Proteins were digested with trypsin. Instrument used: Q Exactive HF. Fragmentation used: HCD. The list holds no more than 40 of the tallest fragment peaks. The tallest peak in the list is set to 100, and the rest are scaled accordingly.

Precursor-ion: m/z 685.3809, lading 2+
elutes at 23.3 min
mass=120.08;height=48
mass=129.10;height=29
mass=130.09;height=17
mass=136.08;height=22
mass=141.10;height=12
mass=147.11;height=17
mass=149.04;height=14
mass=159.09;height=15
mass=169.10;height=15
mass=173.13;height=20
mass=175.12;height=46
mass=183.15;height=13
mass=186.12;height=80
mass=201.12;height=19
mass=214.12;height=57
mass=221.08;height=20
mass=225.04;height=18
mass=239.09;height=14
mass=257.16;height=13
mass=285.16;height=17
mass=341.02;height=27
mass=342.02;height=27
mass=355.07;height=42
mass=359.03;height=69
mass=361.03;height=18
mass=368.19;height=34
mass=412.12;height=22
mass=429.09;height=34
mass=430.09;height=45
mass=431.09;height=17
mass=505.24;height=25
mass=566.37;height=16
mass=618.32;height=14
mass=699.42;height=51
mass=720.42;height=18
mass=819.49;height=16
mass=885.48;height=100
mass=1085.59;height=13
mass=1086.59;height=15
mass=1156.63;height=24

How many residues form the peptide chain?
13 residues in total.

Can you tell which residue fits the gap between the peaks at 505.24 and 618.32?
The observed gap, 113.08, agrees with the residue mass of leucine or isoleucine (L/I), 113.08.

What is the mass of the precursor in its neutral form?
Subtract 1.00728 from the m/z and multiply the result by 2: 1368.747 Da.

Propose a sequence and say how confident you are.
NVATVPGLIGWDK
How sure: 99%

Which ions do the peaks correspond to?
y1 147.11
y4 505.24
y5 618.32
y8 885.48
y10 1085.59
y11 1156.63
b2 214.12
b3 285.16
y1-H2O 129.10
y1-NH3 130.09
b4-H2O 368.19
a2 186.12
a3 257.16
imm. W 159.09
y10 isotope 1086.59